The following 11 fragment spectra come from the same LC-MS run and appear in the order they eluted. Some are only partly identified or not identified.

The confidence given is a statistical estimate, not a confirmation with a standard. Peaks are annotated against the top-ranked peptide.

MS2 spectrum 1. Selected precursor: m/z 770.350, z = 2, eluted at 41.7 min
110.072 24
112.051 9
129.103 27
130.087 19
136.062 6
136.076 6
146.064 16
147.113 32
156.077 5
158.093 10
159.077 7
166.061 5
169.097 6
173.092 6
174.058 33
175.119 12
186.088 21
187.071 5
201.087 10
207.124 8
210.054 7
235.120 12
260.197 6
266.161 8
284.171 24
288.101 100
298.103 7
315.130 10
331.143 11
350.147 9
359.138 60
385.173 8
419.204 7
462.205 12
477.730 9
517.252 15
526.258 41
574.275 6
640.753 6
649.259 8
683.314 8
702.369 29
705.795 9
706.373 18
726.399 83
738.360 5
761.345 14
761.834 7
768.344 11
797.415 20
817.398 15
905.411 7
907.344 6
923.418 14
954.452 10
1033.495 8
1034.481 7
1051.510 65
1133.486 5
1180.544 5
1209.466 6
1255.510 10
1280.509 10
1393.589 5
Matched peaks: {"y(1)": 147.11, "y(2)": 260.20, "b(3)": 419.20, "b(5)": 649.26, "b(7)": 907.34, "b(10)": 1209.47, "b(11)": 1280.51, "b(11)^2": 640.75, "b(12)": 1393.59, "y(1)-18": 129.10, "y(1)-17": 130.09, "p-18^2": 761.35, "p-17^2": 761.83}
ID: RFDDN[+0.9840]EESTNAIK
Assignment confidence: 0.75

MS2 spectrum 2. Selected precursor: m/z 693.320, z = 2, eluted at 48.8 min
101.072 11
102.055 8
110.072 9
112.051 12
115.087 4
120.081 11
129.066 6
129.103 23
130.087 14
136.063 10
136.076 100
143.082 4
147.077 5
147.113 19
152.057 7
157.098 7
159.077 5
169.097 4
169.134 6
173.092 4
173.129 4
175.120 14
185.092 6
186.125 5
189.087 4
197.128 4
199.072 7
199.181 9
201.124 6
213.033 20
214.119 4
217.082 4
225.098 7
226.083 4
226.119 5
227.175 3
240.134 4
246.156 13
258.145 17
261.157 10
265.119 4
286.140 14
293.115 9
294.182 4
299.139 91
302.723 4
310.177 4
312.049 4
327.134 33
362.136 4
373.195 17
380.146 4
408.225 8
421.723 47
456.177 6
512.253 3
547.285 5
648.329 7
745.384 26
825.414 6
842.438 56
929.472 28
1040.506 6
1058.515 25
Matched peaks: {"y(1)": 175.12, "y(2)": 246.16, "y(5)": 547.29, "y(6)": 648.33, "y(7)": 745.38, "y(7)^2": 373.20, "y(8)": 842.44, "y(8)^2": 421.72, "y(9)": 929.47, "y(10)": 1058.52, "b(2)": 327.13, "b(3)": 456.18, "y(8)-17": 825.41, "y(10)-18": 1040.51, "a(2)": 299.14, "internal-SP-28": 157.10, "internal-TA": 173.09, "internal-SP": 185.09, "internal-ES-28": 189.09, "internal-ES-18": 199.07, "internal-ES": 217.08, "internal-YE-28": 265.12, "internal-YE": 293.12, "internal-YES-18": 362.14, "internal-YES": 380.15, "Imm-E": 102.06, "Imm-Y": 136.08}
ID: YYESPPTATEAR via the M+1 peak
Assignment confidence: 0.90
Mods: none; Chemical formula: C61H89N15O22

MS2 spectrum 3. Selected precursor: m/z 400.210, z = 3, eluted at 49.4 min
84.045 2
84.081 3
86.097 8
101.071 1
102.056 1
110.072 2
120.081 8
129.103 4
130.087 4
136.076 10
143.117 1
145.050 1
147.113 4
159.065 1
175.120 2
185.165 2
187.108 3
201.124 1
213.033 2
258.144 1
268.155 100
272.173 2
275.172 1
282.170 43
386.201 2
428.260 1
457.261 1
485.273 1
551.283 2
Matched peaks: {"y(1)": 147.11, "y(2)": 275.17, "y(4)": 551.28, "b(5)": 485.27, "y(1)-18": 129.10, "y(1)-17": 130.09, "y(2)-17": 258.14, "y(3)-18": 386.20, "Imm-E-18": 84.05, "Imm-K-17": 84.08, "Imm-Q": 101.07, "Imm-E": 102.06, "Imm-F": 120.08, "Imm-Y": 136.08}
ID: VK[+58.0055]GAAYFEQK
Assignment confidence: 0.35

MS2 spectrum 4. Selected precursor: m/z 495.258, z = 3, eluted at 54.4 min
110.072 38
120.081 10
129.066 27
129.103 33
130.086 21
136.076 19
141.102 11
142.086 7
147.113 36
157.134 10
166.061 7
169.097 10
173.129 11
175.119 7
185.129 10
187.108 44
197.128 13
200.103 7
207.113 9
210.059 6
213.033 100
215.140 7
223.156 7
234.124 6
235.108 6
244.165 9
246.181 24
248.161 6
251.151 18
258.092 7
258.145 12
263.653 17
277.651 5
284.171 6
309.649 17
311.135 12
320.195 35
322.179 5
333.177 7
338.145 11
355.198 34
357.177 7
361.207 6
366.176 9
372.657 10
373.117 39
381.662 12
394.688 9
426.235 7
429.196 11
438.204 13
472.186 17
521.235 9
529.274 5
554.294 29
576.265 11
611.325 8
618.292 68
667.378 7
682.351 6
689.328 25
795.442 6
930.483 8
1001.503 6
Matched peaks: {"y(1)": 147.11, "y(2)": 246.18, "y(3)": 361.21, "y(4)": 521.24, "y(5)": 618.29, "y(5)^2": 309.65, "y(6)": 689.33, "y(9)": 930.48, "y(10)": 1001.50, "b(2)": 129.07, "b(6)": 554.29, "b(6)^2": 277.65, "b(7)": 611.33, "b(8)": 682.35, "b(9)": 795.44, "y(1)-18": 129.10, "y(1)-17": 130.09, "internal-AGA": 200.10, "internal-PAK[+58.0055]": 355.20, "internal-PC[+57.0215]D": 373.12, "internal-APAK[+58.0055]": 426.24, "internal-PC[+57.0215]DV": 472.19}
ID: GAPAK[+58.0055]AGAIAPC[+57.0215]DVK
Assignment confidence: 0.70

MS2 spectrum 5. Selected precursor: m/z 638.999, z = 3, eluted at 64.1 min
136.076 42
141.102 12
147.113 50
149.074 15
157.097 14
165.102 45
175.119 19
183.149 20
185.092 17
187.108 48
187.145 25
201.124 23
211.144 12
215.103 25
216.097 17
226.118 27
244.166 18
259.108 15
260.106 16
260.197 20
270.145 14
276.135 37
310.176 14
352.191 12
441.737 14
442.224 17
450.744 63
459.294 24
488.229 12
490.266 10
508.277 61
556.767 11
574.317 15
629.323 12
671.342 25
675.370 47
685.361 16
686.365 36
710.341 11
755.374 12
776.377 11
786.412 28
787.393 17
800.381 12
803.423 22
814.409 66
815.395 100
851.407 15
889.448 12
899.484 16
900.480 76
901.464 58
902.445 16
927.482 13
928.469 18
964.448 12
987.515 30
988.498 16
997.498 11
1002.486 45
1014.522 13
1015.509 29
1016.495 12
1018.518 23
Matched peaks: {"y(1)": 147.11, "y(2)": 260.20, "y(4)": 459.29, "y(5)": 574.32, "y(6)": 675.37, "y(7)": 803.42, "y(8)": 900.48, "y(8)^2": 450.74, "y(9)": 987.52, "b(5)": 629.32, "b(7)": 815.40, "b(8)": 928.47, "b(9)": 1015.51, "b(12)^2": 671.34, "y(7)-17": 786.41, "y(8)-18^2": 441.74, "y(8)-17^2": 442.22, "b(9)-18": 997.50, "b(14)-18^2": 755.37, "a(2)": 187.15, "a(7)": 787.39}
ID: TIREEGQ[+0.9840]ISPQTDAQLK
Assignment confidence: 0.90
Mods: deamidation on Q7; Chemical formula: C80H135N23O31

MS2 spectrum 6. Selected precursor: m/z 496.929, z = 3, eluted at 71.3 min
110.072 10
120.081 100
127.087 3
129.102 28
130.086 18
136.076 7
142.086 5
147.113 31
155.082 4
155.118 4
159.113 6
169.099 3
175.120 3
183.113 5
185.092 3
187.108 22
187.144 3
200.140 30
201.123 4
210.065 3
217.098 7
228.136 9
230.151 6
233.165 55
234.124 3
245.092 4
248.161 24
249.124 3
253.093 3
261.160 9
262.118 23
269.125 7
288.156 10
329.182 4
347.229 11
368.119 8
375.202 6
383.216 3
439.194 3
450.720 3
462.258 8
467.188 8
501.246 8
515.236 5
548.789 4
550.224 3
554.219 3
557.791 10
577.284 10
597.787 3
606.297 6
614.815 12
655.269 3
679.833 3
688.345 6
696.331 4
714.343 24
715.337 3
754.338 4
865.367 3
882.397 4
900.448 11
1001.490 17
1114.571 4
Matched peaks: {"y(1)": 147.11, "y(2)": 248.16, "y(3)": 347.23, "y(4)": 462.26, "y(5)": 577.28, "y(6)": 714.34, "y(7)": 900.45, "y(7)^2": 450.72, "y(8)": 1001.49, "y(8)^2": 501.25, "y(9)": 1114.57, "y(9)^2": 557.79, "y(10)^2": 614.82, "y(11)^2": 688.35, "b(2)": 261.16, "b(3)": 375.20, "y(1)-18": 129.10, "y(1)-17": 130.09, "y(2)-18": 230.15, "y(6)-18": 696.33, "y(9)-18^2": 548.79, "y(10)-17^2": 606.30, "y(11)-17^2": 679.83, "a(2)": 233.17, "internal-VT-18": 183.11, "internal-NL-28": 200.14, "internal-VT": 201.12, "internal-NL": 228.14, "internal-FN-28": 234.12, "internal-HD": 253.09, "internal-FN": 262.12, "internal-TK[+58.0055]": 288.16, "internal-NLT": 329.18, "internal-HDD": 368.12, "internal-K[+58.0055]HD": 439.19, "internal-HDDV": 467.19, "internal-K[+58.0055]HDD": 554.22, "Imm-H": 110.07, "Imm-F": 120.08}
ID: LFNLTK[+58.0055]HDDVTK
Assignment confidence: 0.75

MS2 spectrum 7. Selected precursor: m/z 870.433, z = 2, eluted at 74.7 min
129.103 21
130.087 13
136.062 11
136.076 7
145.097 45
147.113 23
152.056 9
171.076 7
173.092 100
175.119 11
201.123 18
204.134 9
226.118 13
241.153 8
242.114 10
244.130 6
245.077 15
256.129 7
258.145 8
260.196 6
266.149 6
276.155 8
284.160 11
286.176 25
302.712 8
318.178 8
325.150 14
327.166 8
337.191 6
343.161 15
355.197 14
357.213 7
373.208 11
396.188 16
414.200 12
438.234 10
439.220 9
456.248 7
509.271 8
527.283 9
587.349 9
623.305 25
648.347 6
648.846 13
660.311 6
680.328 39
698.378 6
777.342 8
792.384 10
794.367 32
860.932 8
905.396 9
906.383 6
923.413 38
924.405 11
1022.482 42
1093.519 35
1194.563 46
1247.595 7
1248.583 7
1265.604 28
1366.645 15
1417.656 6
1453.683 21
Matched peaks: {"y(1)": 147.11, "y(2)": 276.16, "y(3)": 439.22, "y(5)": 623.31, "y(6)": 680.33, "y(7)": 794.37, "y(8)": 923.41, "y(9)": 1022.48, "y(10)": 1093.52, "y(11)": 1194.56, "y(12)": 1265.60, "y(13)": 1366.65, "y(14)": 1453.68, "b(2)": 173.09, "b(3)": 286.18, "b(4)": 373.21, "y(1)-18": 129.10, "y(1)-17": 130.09, "y(2)-18": 258.15, "y(7)-17": 777.34, "y(8)-18": 905.40, "y(8)-17": 906.38, "y(12)-18": 1247.60, "y(12)-17": 1248.58, "b(4)-18": 355.20, "b(5)-18": 456.25, "b(6)-18": 527.28, "a(2)": 145.10, "p-18^2": 860.93, "internal-LS": 201.12, "internal-ATA-18": 226.12, "internal-GPS": 242.11, "internal-ATA": 244.13, "internal-VEN-18": 325.15, "internal-VEN": 343.16, "internal-AVEN": 414.20, "Imm-Y": 136.08}
ID: TALSTATAVENGPSYEK via the M+1 peak
Assignment confidence: 0.99
Mods: none; Chemical formula: C74H119N19O29

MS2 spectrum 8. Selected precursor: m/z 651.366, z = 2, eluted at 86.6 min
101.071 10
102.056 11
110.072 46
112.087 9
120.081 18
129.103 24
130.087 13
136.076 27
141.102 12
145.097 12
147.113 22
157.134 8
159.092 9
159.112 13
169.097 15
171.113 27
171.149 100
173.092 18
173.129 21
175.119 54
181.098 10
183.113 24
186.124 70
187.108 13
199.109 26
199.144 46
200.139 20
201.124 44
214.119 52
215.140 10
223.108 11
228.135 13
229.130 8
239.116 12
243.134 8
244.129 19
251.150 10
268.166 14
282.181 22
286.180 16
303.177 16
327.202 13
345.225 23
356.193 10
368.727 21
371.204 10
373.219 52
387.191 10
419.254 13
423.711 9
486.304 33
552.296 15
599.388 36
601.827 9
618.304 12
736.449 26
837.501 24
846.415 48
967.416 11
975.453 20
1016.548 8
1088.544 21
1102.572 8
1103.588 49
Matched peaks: -
ID: not identified

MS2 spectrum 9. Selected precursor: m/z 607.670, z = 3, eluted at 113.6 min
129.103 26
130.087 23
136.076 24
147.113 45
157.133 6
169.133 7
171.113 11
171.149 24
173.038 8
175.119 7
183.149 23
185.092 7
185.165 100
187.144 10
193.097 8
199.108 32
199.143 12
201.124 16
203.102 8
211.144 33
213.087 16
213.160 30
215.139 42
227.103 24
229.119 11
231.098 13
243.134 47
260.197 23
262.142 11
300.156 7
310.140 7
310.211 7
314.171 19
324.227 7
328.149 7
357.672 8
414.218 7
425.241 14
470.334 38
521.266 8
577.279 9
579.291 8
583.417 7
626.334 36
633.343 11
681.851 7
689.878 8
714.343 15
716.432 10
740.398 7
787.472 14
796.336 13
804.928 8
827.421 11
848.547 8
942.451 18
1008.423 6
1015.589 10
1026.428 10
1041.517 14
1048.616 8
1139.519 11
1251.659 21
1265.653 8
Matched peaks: {"y(1)": 147.11, "y(2)": 260.20, "y(3)^2": 187.14, "y(4)": 470.33, "y(5)": 583.42, "y(10)": 1265.65, "y(10)^2": 633.34, "y(11)^2": 689.88, "y(12)^2": 740.40, "y(13)^2": 804.93, "b(2)": 213.16, "y(1)-18": 129.10, "y(1)-17": 130.09, "b(4)-18": 425.24, "a(2)": 185.17, "internal-IPL": 324.23}
ID: LVETLC[+57.0215]AEH[+57.0215]QIPLIK
Assignment confidence: 0.40
Other contenders: LVETLC[+57.0215]AE[+57.0215]HQIPLIK (0.30)
Localization is not certain.

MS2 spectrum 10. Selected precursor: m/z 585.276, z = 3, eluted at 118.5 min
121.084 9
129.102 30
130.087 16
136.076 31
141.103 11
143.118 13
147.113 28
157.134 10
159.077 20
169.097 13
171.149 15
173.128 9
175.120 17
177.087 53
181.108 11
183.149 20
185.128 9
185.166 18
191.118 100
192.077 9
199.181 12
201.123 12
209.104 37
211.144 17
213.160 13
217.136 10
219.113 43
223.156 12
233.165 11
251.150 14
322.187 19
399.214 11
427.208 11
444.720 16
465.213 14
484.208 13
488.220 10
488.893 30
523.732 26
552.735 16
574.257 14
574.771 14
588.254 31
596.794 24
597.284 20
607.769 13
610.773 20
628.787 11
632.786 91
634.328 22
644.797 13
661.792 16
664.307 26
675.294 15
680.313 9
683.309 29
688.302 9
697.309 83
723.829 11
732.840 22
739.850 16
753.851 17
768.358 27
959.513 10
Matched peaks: {"y(2)": 177.09, "y(14)^2": 732.84, "y(14)^3": 488.89, "y(15)^2": 768.36, "b(2)": 219.11, "b(4)": 427.21, "b(13)^2": 697.31, "b(14)^2": 753.85, "y(2)-18": 159.08, "y(14)-18^2": 723.83, "b(13)-18^2": 688.30, "a(2)": 191.12, "a(4)": 399.21, "internal-AHL": 322.19}
ID: AFAHLITTGAQDELASA + a calcium ion in place of two protons (+37.947 Da) (site open)
Assignment confidence: 0.40

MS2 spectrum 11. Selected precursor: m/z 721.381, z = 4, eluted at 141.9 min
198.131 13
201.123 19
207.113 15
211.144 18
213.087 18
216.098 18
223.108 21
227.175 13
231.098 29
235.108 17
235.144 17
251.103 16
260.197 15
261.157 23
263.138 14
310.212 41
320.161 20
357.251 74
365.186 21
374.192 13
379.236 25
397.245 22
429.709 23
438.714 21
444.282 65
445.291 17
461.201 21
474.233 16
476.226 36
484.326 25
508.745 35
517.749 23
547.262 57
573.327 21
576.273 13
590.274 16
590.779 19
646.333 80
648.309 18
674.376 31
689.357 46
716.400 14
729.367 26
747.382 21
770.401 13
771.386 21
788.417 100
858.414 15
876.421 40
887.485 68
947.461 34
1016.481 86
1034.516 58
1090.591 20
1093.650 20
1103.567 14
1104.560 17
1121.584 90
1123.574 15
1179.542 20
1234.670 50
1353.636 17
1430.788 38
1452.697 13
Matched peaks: {"y(2)": 260.20, "y(3)": 357.25, "y(4)": 444.28, "y(5)": 573.33, "y(6)": 674.38, "y(7)": 788.42, "y(8)": 887.49, "y(10)": 1121.58, "y(11)": 1234.67, "y(13)": 1430.79, "b(4)": 476.23, "b(5)": 547.26, "b(6)": 646.33, "b(7)": 747.38, "b(7)^2": 374.19, "b(8)": 876.42, "b(8)^2": 438.71, "b(9)": 947.46, "b(9)^2": 474.23, "b(10)^2": 517.75, "b(13)": 1353.64, "y(7)-18": 770.40, "y(7)-17": 771.39, "y(10)-18": 1103.57, "y(10)-17": 1104.56, "b(7)-18": 729.37, "b(7)-18^2": 365.19, "b(8)-18": 858.41, "b(8)-18^2": 429.71, "b(10)-18": 1016.48, "b(10)-18^2": 508.75, "b(11)-18": 1179.54, "b(11)-18^2": 590.27, "internal-VT": 201.12, "internal-SF-28": 207.11, "internal-PL": 211.14, "internal-TE-18": 213.09, "internal-NT": 216.10, "internal-SY-28": 223.11, "internal-TE": 231.10, "internal-SF": 235.11, "internal-YV-28": 235.14, "internal-SY": 251.10, "internal-YV": 263.14, "internal-PVI": 310.21, "internal-YVG": 320.16, "internal-PVIS": 397.25, "b(11)-18^2 M+1": 590.78}
ID: ID[-18.0106]HQAVTEASYVGVPVISFVNTESPLK
Assignment confidence: 0.85
Mods: dehydration on D2; Chemical formula: C131H204N32O41

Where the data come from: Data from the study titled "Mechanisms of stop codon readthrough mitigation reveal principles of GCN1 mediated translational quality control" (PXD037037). Species listed for the study: Caenorhabditis elegans and Homo sapiens. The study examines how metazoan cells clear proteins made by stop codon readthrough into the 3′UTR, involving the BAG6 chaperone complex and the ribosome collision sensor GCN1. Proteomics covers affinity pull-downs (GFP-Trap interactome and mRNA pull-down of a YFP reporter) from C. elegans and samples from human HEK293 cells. For digestion, trypsin was used. Data were collected with HCD fragmentation on Q Exactive HF.